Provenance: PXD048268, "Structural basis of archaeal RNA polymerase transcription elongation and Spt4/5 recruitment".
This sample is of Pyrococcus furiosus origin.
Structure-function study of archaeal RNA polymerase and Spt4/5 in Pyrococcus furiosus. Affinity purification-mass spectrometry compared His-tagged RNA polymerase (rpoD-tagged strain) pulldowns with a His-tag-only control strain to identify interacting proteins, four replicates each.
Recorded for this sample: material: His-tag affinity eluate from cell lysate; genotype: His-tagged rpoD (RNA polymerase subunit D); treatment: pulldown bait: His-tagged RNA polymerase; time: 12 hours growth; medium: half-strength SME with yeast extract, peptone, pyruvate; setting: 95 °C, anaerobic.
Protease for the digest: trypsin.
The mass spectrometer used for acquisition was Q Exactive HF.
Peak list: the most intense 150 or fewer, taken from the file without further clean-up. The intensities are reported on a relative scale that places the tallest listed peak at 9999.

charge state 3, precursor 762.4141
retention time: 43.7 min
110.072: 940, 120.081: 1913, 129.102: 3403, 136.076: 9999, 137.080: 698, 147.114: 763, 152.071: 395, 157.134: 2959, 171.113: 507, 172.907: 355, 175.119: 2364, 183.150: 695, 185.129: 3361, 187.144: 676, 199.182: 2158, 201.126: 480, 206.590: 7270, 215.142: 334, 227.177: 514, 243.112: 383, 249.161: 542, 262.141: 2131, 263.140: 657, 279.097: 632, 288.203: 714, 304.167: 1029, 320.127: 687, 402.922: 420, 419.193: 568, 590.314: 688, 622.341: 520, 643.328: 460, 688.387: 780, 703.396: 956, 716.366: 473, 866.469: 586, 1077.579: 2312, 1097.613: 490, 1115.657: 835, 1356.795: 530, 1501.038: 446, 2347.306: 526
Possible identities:
* LAYDGFVYIQNGKLLSGAIDK | high, 90%
Calculated monoisotopic mass: 2284.2103 Da
Intensity explained: 67%
Bond coverage: 7 of 20
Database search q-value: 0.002
Peak assignments: [(120.081, "imm. F"), (129.102, "y1-H2O+"), (136.076, "imm. Y"), (137.080, "imm. Y iso1"), (147.114, "y1+"), (157.134, "a2+"), (185.129, "b2+"), (199.182, "int. LL-CO"), (201.126, "int. LS"), (227.177, "int. LL"), (243.112, "int. QN"), (262.141, "y2+"), (263.140, "int. VY"), (279.097, "int. YD"), (304.167, "int. GFV"), (320.127, "int. DGF"), (419.193, "int. DGFV"), (590.314, "y6+"), (703.396, "y7+"), (1077.579, "y20-H2O++"), (1097.613, "y11-H2O+"), (1115.657, "y11+"), (1356.795, "y13+")]